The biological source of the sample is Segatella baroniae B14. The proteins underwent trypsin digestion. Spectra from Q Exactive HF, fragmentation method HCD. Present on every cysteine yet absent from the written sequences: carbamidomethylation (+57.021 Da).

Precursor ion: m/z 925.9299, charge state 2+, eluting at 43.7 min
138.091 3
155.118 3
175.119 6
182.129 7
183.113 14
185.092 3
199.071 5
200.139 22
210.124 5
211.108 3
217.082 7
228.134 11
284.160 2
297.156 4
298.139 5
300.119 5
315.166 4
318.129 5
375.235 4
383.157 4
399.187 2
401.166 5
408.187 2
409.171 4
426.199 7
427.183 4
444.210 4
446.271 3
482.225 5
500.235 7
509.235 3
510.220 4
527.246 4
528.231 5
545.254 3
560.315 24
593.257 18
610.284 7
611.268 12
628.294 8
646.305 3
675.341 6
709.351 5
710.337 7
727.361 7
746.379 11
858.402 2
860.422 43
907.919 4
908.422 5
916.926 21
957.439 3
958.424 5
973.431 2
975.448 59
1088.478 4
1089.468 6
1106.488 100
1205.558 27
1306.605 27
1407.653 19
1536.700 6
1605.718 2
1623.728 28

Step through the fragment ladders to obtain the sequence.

Precursor at m/z 925.9299 and 2+, hence neutral mass 1849.845 Da.

The y ions, taken from the C-terminus, build up from water plus a proton (19.018):
y1 175.119: +156.101 = R
y3 375.235: +200.116 = maybe L/I + S, or T + V; order not shown
y4 446.271: +71.036 = A
y5 560.315: +114.044 = N
y6 675.341: +115.026 = D
y7 746.379: +71.038 = A
y8 860.422: +114.043 = N
y9 975.448: +115.026 = D
y10 1106.488: +131.040 = M
y11 1205.558: +99.070 = V
y12 1306.605: +101.047 = T
y13 1407.653: +101.048 = T
y14 1536.700: +129.047 = E
y15 1623.728: +87.028 = S
Beyond the last y ion, up to the whole peptide (MH+): 227.12 = maybe A + R, or L/I + N, or Q + V; order not shown

From the N-terminus, the b series, with one proton (1.007) as its origin:
b2 228.134: +227.127 = maybe A + R, or L/I + N, or Q + V; order not shown
b3 315.166: +87.032 = S
b4 444.210: +129.044 = E
b5 545.254: +101.044 = T
b6 646.305: +101.051 = T

Combined: [gap 227.127]SETTVMDNADNA[gap 200.116]R. These steps give only the mass of each gap.

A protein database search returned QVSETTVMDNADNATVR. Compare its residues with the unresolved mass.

QV accounts for the 227.127 gap (calc. 227.127).
TV accounts for the 200.116 gap (calc. 200.116).
Calculated mass 1849.848 Da; observed 1849.845 Da.

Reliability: 99%
Fragment ions: y1 = 175.119, y3 = 375.235, y4 = 446.271, y5 = 560.315, y6 = 675.341, y7 = 746.379, y8 = 860.422, y9 = 975.448, y10 = 1106.488, y11 = 1205.558, y12 = 1306.605, y13 = 1407.653, y14 = 1536.700, y15 = 1623.728, b2 = 228.134, b3 = 315.166, b4 = 444.210, b5 = 545.254, b6 = 646.305, y9-H2O = 957.439, y9-NH3 = 958.424, y10-H2O = 1088.478, y10-NH3 = 1089.468, y15-H2O = 1605.718, b2-H2O = 210.124, b2-NH3 = 211.108, b3-H2O = 297.156, b3-NH3 = 298.139, b4-H2O = 426.199, b4-NH3 = 427.183, b5-H2O = 527.246, b5-NH3 = 528.231, b6-H2O = 628.294, b7-H2O = 727.361, b8-H2O = 858.402, b9-H2O = 973.431, a2 = 200.139, precursor-H2O 2+ = 916.926, int. SE-H2O = 199.071, int. SE = 217.082, int. SET-H2O = 300.119, int. SET = 318.129